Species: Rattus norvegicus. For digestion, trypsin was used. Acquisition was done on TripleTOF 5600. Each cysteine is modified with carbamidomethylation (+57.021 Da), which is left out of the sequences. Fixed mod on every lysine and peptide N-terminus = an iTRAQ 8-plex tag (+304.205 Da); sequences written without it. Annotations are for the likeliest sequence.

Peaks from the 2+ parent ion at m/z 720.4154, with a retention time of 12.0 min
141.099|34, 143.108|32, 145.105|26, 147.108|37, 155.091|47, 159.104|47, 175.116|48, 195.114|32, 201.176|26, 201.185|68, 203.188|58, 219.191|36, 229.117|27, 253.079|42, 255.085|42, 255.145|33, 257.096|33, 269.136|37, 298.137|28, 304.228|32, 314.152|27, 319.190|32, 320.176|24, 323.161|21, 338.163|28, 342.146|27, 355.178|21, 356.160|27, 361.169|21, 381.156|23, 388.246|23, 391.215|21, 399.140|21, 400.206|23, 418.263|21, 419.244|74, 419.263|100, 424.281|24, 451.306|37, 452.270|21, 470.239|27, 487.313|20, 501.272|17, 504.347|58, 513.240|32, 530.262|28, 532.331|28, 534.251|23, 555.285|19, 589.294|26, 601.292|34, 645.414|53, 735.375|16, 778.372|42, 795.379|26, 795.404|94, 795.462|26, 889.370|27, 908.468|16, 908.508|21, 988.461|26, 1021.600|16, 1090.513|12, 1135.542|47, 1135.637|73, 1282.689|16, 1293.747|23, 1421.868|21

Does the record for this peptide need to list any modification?
No.

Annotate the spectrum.
175.116 y1; 530.262 y5; 601.292 y6; 795.404 y8; 908.508 y9; 419.263 b1; 532.331 b2; 645.414 b3; 513.240 y5-NH3; 778.372 y8-NH3; 504.347 a2

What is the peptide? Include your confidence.
NLLPPAPGNSR, 98%

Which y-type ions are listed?
y1, y5, y6, y8 and y9.

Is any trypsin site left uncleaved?
Count: 0.